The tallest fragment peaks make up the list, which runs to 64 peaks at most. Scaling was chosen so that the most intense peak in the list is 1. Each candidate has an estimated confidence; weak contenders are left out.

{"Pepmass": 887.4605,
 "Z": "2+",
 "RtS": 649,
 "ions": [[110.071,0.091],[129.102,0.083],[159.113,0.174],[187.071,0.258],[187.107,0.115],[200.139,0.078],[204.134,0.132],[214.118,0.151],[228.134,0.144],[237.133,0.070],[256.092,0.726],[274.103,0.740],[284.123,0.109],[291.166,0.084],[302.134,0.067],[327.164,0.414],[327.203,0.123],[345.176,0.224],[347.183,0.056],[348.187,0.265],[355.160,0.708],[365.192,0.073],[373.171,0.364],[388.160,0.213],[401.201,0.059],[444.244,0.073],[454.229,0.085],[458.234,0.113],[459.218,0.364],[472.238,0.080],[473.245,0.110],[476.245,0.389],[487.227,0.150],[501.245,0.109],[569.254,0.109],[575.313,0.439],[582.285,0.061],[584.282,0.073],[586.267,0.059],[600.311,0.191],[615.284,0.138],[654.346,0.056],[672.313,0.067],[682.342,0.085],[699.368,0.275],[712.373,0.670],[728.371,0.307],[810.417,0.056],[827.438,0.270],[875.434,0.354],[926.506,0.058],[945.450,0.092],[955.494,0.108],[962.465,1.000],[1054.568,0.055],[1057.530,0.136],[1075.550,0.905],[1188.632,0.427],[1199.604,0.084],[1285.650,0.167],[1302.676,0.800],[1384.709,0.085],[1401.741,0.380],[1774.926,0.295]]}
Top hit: ADSVVNLLSYHVQGSGK
Chance of being right: 0.99
Also possible: nothing close
Mods: none
Chemical formula: C77H124N22O26
Intensity explained: 83%
Bond coverage: 14 of 16
Neutral mass: 1772.906 Da
Order not shown by the fragments: A1-D2, G16-K17
Explained peaks: 204.13 is y2 | 291.17 is y3 | 348.19 is y4 | 476.25 is y5 | 575.31 is y6 | 712.37 is y7 | 875.43 is y8 | 962.47 is y9 | 1075.55 is y10 | 1188.63 is y11 | 1302.68 is y12 | 1401.74 is y13 | 187.07 is b2 | 274.10 is b3 | 373.17 is b4 | 472.24 is b5 | 699.37 is b7 | 1199.60 is b11 | 600.31 is b11^2 | 129.10 is y1-18 | 187.11 is y2-17 | 458.23 is y5-18 | 459.22 is y5-17 | 1057.53 is y10-18 | 1285.65 is y12-17 | 1384.71 is y13-17 | 256.09 is b3-18 | 355.16 is b4-18 | 454.23 is b5-18 | 569.25 is b6-17 | 682.34 is b7-17 | 345.18 is a4 | 444.24 is a5 | 200.14 is int(NL-28) | 214.12 is int(VN) | 228.13 is int(NL) | 237.13 is int(HV) | 284.12 is int(DSV-18) | 302.13 is int(DSV) | 327.20 is int(VNL) | 365.19 is int(HVQ) | 388.16 is int(SYH) | 401.20 is int(DSVV) | 487.23 is int(SYHV) | 501.25 is int(LSYH) | 110.07 is imm(H)

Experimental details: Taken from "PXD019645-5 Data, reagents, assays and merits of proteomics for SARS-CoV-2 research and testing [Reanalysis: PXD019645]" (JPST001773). Digest: trypsin. MS used: Orbitrap Fusion Lumos.